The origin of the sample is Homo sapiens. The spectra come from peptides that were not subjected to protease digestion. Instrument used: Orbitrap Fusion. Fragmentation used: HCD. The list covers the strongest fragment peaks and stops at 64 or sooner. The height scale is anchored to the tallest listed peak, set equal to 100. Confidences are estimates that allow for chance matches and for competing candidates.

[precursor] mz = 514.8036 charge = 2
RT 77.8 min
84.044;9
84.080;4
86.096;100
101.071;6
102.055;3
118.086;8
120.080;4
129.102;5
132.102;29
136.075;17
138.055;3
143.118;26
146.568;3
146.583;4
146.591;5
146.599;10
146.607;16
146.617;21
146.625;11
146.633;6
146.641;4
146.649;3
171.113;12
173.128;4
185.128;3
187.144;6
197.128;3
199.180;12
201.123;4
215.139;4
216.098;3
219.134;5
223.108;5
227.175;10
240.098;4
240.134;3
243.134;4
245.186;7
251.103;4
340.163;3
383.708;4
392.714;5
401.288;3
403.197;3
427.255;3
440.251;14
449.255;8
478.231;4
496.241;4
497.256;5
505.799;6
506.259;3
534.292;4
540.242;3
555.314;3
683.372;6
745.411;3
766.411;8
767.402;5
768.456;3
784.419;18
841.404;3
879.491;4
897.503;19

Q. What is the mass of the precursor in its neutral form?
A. Applying (m/z − 1.00728) × 2 yields 1027.593 Da.

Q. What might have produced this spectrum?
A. LLAEQQTLL (99%)

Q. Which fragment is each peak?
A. 84.04 [Imm-E-H2O] | 86.10 [Imm-L/I] | 101.07 [Imm-Q] | 102.06 [Imm-E] | 132.10 [y1] | 185.13 [int LA] | 187.14 [int TL-CO] | 197.13 [int TL-H2O] | 199.18 [a2] | 215.14 [int TL] | 227.18 [b2] | 245.19 [y2] | 427.26 [b4] | 505.80 [parent-H2O^2] | 555.31 [b5] | 683.37 [b6] | 766.41 [b7-H2O] | 784.42 [b7] | 879.49 [b8-H2O] | 897.50 [b8]

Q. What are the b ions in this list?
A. b2, b4, b5, b6, b7 and b8.